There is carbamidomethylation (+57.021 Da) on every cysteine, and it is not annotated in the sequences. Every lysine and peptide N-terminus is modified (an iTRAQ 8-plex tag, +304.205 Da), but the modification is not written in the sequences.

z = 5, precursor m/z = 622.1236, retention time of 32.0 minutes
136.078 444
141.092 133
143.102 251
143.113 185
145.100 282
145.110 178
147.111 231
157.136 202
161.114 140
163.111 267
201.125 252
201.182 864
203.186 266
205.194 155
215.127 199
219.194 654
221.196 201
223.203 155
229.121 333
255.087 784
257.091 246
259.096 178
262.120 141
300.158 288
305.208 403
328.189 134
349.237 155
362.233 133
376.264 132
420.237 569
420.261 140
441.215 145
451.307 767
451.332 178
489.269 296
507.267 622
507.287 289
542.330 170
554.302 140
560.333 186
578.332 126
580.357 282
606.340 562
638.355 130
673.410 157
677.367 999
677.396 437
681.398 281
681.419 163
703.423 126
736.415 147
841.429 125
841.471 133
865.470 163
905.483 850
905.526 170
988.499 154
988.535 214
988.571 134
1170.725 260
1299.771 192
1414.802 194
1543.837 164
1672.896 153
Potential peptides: {"NSVALDIVNFGEEDEGKTEK": 0.90}
Chemical formula: C114[13C]21H220N33[15N]3O46
Error: -25.1 ppm
Intensity explained: 11%
Bond coverage: 8 of 19
Organism: Arachis hypogaea
Neutral mass: 3105.582 Da
Order taken from the database: N1-F10, G16-K17, E19-K20
Annotated peaks: 489.27: b2-NH3 | 580.36: y2 | 681.40: y3 | 865.47: y10++ | 1170.73: y5 | 1299.77: y6 | 1414.80: y7 | 1543.84: y8 | 1672.90: y9

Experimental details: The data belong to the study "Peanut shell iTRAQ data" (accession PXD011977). Species: Arachis hypogaea. Conditions of this sample: run type: fraction series; material: shell; extract: high-pH reversed-phase peptide fraction; itraq channels: mixed treatment conditions. Digestion was done with trypsin. The instrument was TripleTOF 5600.